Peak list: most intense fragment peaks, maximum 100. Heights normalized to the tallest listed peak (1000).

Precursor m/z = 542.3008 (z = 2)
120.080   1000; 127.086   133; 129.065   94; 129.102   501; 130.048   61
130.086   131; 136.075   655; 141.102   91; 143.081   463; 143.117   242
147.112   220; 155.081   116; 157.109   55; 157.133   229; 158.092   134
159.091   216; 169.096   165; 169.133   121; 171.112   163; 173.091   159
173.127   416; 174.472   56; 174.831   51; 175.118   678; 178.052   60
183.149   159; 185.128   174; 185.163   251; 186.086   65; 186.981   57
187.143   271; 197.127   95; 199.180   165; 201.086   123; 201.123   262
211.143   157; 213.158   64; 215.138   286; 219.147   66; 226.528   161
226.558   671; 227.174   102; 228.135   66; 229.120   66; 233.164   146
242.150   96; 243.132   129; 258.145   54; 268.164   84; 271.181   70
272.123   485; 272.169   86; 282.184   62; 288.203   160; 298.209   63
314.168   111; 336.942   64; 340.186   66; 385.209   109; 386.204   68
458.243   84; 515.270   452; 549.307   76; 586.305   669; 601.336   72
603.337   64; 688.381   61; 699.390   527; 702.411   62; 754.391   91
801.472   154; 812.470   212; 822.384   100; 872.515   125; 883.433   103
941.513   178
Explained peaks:
- y1 +R, 175.12
- y3 +PW, 458.24
- y4 +G, 515.27
- y5 +A, 586.31
- y6 +L, 699.39
- y7 +L, 812.47
- y8 +E, 941.51
- b2 +AA, 143.08
- b3 +E, 272.12
- b4 +L, 385.21
- y1-18, 157.11
- y1-17, 158.09
- int. LAG, 242.15
- int. LLA, 298.21
- int. AEL, 314.17
- imm. W, 159.09
Likeliest peptide: AAELLAGPWR (prob. 99%)
Mods: none; Formula: C50H78N14O13; Mass error: -0.2 ppm; Intensity explained: 32%; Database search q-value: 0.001; Precursor neutral mass: 1082.587 Da; Stretches of unproven order: P8-W9

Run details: Proteins recovered from the wall material of a royal tomb were analysed by metaproteomics, without prior assumptions, to identify proteins and their taxonomic origins and so reconstruct the materials used in consecration rituals. One wall sample was prepared with short or long SDS-PAGE migration, with or without cysteine-modifying reagents. The sample: material: tomb wall material. The digesting enzyme was trypsin. The instrument in this experiment was Orbitrap Exploris 480.